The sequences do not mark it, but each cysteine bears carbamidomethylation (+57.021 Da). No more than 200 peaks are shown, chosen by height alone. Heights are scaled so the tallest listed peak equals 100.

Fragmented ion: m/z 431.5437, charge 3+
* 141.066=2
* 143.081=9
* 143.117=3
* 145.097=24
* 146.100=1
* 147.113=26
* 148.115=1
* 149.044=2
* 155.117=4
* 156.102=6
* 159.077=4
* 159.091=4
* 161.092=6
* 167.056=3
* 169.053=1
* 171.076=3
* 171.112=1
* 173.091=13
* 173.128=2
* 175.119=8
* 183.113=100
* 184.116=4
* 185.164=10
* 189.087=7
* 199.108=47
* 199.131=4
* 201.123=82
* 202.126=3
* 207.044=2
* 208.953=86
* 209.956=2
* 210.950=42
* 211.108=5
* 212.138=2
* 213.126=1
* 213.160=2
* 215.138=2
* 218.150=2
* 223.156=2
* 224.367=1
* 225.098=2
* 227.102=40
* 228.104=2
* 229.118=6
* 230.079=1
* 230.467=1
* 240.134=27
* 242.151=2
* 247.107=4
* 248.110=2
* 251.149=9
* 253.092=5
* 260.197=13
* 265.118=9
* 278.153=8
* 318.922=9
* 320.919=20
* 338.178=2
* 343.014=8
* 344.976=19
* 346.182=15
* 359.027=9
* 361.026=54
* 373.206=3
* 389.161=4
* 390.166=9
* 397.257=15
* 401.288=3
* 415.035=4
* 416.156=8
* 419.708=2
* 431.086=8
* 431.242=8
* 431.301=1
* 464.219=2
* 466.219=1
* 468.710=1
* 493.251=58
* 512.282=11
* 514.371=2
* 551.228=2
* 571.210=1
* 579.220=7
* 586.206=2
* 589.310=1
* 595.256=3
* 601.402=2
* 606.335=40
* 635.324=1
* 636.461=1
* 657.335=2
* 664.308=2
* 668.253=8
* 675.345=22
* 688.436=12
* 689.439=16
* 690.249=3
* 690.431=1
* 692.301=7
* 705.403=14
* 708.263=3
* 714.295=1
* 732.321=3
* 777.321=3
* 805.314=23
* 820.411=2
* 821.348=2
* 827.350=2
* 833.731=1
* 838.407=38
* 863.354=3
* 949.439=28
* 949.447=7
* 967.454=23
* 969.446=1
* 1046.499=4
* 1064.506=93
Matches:
#1 EVPEYYDHIK (prob. 99%)
Mods: none | Formula: C60H85N13O19 | Theoretical neutral mass: 1291.6085 Da | Precursor error: +0.6 ppm | Bond coverage: 8 of 9 | Species: Caenorhabditis elegans | Neutral mass: 1291.609 Da
Fragment annotation:
147.113,y1
148.115,y1 isotope
199.131,y3^2+
201.123,a2
202.126,a2 isotope
211.108,b2-18
229.118,b2
260.197,y2
338.178,y5^2+
390.166,PEY internal
397.257,y3
416.156,YDH internal
419.708,y6^2+
512.282,y4
579.220,YYDH internal
657.335,y5-18
668.253,PEYYD internal
675.345,y5
805.314,PEYYDH internal
838.407,y6
949.439,y7-18
967.454,y7
1046.499,y8-18
1064.506,y8

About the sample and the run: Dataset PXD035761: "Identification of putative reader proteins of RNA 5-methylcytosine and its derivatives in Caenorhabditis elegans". Taxonomy: Caenorhabditis elegans. Recorded for this sample: material: whole worm lysate, RNA bait pulldown; time: gravid adult; medium: NGM plates with E. coli HB101. Cleaved with trypsin. The instrument used was Q Exactive. These are deconvoluted peaks, so an ion of higher charge, the precursor included, can appear at its 1+ m/z.